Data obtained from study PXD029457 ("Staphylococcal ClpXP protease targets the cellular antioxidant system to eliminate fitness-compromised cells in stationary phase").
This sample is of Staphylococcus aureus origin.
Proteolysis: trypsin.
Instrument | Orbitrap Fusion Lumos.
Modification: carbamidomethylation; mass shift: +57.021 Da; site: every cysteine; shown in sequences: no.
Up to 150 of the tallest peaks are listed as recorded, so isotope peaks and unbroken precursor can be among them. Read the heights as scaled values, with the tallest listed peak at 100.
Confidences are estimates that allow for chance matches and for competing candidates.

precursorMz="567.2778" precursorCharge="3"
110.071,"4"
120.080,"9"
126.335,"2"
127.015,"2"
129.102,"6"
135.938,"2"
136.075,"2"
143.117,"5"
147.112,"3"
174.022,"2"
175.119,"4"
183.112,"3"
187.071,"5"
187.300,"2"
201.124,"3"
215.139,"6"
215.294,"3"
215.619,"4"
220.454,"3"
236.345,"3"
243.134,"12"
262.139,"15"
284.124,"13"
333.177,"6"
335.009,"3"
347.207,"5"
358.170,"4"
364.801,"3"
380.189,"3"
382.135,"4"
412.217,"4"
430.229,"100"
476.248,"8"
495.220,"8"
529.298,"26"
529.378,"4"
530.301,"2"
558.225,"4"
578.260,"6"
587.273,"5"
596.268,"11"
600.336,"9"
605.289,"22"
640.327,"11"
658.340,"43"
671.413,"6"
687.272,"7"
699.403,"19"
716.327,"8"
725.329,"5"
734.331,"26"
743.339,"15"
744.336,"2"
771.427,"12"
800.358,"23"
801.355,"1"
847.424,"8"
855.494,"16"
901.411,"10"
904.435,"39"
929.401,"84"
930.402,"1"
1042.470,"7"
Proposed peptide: IEHDTFGEIEVPADK, confident
Modified residues: none | Elemental formula: C75H114N18O27 | Calculated monoisotopic mass: 1698.8101 Da | Precursor mass error: +0.9 ppm | Intensity explained: 64% | Bond coverage: 13 of 14 | Organism: Staphylococcus aureus | Measured neutral mass: 1698.812 Da | Order not shown by the fragments: I1-E2
Matched peaks: 147.112 -> y1 +K; 262.139 -> y2 +D; 333.177 -> y3 +A; 430.229 -> y4 +P; 215.619 -> y4²⁺; 529.298 -> y5 +V; 658.340 -> y6 +E; 771.427 -> y7 +I; 243.134 -> b2 +IE; 380.189 -> b3 +H; 495.220 -> b4 +D; 596.268 -> b5 +T; 743.339 -> b6 +F; 800.358 -> b7 +G; 929.401 -> b8 +E; 129.102 -> y1-H2O; 412.217 -> y4-H2O; 640.327 -> y6-H2O; 578.260 -> b5-H2O; 725.329 -> b6-H2O; 215.139 -> a2; 187.071 -> GE internal; 284.124 -> PAD internal; 382.135 -> EHD internal; 110.071 -> immonium H; 120.080 -> immonium F; 530.301 -> y5+i; 744.336 -> b6+i; 801.355 -> b7+i; 930.402 -> b8+i